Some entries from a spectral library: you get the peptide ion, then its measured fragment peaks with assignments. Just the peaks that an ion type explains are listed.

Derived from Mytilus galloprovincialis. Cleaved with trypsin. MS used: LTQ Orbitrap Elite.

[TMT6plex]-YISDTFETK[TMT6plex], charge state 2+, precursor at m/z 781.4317
120.08;50 "immonium F"|136.08;70 "immonium Y"|230.17;999 "intact tag"|365.24;262 "a1"
376.28;151 "y1"|393.23;361 "b1"|477.32;181 "y2"|506.32;105 "b2"
593.35;84 "b3"|606.37;32 "y3"|708.38;314 "b4"|753.44;75 "y4"
809.43;83 "b5"|854.48;64 "y5"|956.49;62 "b6"|1056.54;116 "y7"
1085.54;45 "b7"
P(correct): 99%

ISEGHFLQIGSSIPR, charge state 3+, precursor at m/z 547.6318
101.07;116 "immonium Q"|110.07;878 "immonium H"|120.08;230 "immonium F"|158.09;94 "y1-17"
167.09;314 "int(GH-28)"|173.13;145 "a2"|175.12;190 "y1"|189.09;62 "int(SE-28)"
195.09;227 "int(GH)"|201.12;69 "b2"|214.16;50 "int(LQ-28)"|217.08;66 "int(SE)"
242.15;58 "int(LQ)"|255.15;796 "y2-17"|257.14;93 "int(HF-28)"|272.17;496 "y2"
285.13;117 "int(HF)"|299.17;60 "int(QIG)"|306.12;85 "int(EGH-18)"|324.13;189 "int(EGH)"
342.16;143 "int(GHF)"|385.26;56 "y3"|411.16;420 "int(SEGH)"|471.20;62 "int(EGHF)"
472.29;174 "y4"|496.25;237 "a5"|524.25;288 "b5"|541.31;48 "y5-18"
559.32;310 "y5"|598.33;51 "y6-18"|616.34;999 "y6"|643.32;266 "a6"
653.31;80 "b6-18"|671.32;446 "b6"|729.43;360 "y7"|756.41;49 "a7"
784.40;114 "b7"|839.47;50 "y8-18"|840.46;203 "y8-17"|857.48;300 "y8"
912.46;59 "b8"|970.57;462 "y9"|1100.61;53 "y10-17"|1117.63;390 "y10"
P(correct): 99%

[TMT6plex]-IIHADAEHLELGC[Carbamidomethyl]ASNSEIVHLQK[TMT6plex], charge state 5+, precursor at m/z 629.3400
102.05;44 "immonium E"|110.07;999 "immonium H"|133.04;120 "immonium C(cam)"|202.08;66 "int(SN)"
209.14;26 "int(VH-28)"|217.08;63 "int(SE)"|218.06;25 "int(GC[Carbamidomethyl])"|223.16;77 "int(IH-28)"
230.17;161 "intact tag"|237.13;40 "int(VH)"|251.15;62 "int(IH)"|315.26;47 "a1"
330.17;34 "int(SEI)"|331.12;42 "int(NSE)"|338.15;24 "int(AEH)"|343.25;137 "b1"
350.22;61 "int(IVH)"|376.28;178 "y1"|380.19;32 "int(EHL)"|418.16;43 "int(SNSE)"
444.21;25 "int(NSEI)"|456.34;195 "b2"|487.31;36 "y2-17"|504.33;435 "y2"
593.40;65 "b3"|617.42;449 "y3"|648.88;41 "y9^2"|679.87;34 "b10^2"
754.48;455 "y4"|779.46;139 "b5"|850.50;119 "b6"|853.54;166 "y5"
951.54;83 "a7"|979.54;657 "b7"|1088.61;56 "a8"|1116.60;164 "b8"
P(correct): 99%

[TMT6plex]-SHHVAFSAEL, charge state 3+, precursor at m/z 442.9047
102.05;139 "immonium E"|110.07;733 "immonium H"|120.08;100 "immonium F"|132.10;309 "y1"
143.12;15 "int(VA-28)"|171.11;22 "int(VA)"|201.09;18 "int(AE)"|209.14;29 "int(HV-28)"
217.10;21 "int(FS-18)"|230.17;58 "intact tag"|235.11;23 "int(FS)"|237.13;22 "int(HV)"
243.13;130 "y2-18"|288.13;15 "int(AFS-18)"|306.14;25 "int(AFS)"|317.20;79 "b1"
345.70;31 "b4^2"|381.22;33 "b5^2"|426.26;123 "a2"|436.25;34 "b2-18"
454.26;999 "b2"|563.32;96 "a3"|591.32;547 "b3"|690.38;41 "b4"
761.42;25 "b5"
P(correct): 95%

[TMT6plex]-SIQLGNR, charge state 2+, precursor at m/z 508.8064
101.07;90 "immonium Q"|112.09;102 "immonium R-17"|158.09;313 "y1-17"|175.12;617 "y1"
230.17;727 "intact tag"|272.14;141 "y2-17"|289.21;116 "a1"|317.20;382 "b1"
346.19;251 "y3"|430.29;730 "b2"|442.24;132 "y4-17"|459.27;157 "y4"
530.35;181 "a3"|558.34;999 "b3"|587.33;119 "y5"|671.43;277 "b4"
700.41;126 "y6"|728.45;269 "b5"
P(correct): 99%